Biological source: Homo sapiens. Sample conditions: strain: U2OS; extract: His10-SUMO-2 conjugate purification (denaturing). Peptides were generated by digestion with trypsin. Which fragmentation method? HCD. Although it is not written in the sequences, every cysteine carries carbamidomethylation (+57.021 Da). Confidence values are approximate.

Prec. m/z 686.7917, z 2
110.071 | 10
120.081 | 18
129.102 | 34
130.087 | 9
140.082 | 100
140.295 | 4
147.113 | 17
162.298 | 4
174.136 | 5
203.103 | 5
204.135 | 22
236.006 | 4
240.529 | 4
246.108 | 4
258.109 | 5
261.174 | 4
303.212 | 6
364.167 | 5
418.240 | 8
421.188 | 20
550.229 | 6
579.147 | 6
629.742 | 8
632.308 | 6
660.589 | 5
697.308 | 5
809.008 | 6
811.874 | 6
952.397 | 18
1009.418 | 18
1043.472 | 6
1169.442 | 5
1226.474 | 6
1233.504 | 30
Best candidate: [Acetyl]-PFQCTFEGCGK 90%
Chemical formula: C59H85N15O19S2 | Calculated monoisotopic mass: 1371.5588 Da | Precursor mass error: +7.3 ppm | Backbone bonds with an ion: 7 of 10 | Neutral mass: 1371.569 Da | Residues whose order the peaks leave open: F2-T5
Ions assigned:
- 120.081: imm(F)
- 129.102: y1-H2O
- 130.087: y1-NH3
- 147.113: y1
- 204.135: y2
- 364.167: y3
- 421.188: y4
- 550.229: y5
- 697.308: y6
- 952.397: b7
- 1009.418: b8
- 1169.442: b9
- 1226.474: b10
- 1233.504: y10